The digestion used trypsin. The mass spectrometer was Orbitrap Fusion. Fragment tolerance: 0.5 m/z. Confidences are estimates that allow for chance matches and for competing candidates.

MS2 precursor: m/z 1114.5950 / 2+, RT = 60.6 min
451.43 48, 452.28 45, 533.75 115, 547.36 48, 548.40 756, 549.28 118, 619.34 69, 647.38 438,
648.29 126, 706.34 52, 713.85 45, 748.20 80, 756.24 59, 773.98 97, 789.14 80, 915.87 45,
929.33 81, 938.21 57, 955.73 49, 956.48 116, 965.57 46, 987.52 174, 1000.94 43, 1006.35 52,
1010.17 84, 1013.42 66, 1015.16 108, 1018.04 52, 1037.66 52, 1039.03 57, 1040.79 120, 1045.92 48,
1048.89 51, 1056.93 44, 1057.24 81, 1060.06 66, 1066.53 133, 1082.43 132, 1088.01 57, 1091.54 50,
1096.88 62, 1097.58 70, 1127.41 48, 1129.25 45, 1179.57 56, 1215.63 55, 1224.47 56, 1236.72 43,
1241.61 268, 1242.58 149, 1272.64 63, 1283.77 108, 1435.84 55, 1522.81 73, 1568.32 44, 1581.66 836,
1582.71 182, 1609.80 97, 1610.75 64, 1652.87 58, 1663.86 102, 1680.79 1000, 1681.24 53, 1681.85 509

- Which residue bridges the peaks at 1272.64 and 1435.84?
  The interval measures 163.20 and matches tyrosine (Y), residue mass 163.06.

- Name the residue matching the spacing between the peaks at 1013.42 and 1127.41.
  A gap of 113.99 fits asparagine (N), residue mass 114.04.

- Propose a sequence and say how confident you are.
  1) (+304.21)-GSGISSYGNNPQDVPK(+304.21) [confident]

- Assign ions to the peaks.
  - y1, 451.43
- y2, 548.40
- y2 13C, 549.28
- b4, 619.34
- y3, 647.38
- y3 13C, 648.29
- b5, 706.34
- b7, 956.48
- y6, 987.52
- b8, 1013.42
- b9, 1127.41
- y8, 1215.63
- b10-NH3, 1224.47
- b10, 1241.61
- b10 13C, 1242.58
- y9, 1272.64
- y10, 1435.84
- y11, 1522.81
- b13, 1581.66
- b13 13C, 1582.71
- y12, 1609.80
- y12 13C, 1610.75
- a14, 1652.87
- b14-NH3, 1663.86
- b14, 1680.79

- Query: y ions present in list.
  y1, y2, y3, y6, y8, y9, y10, y11 and y12.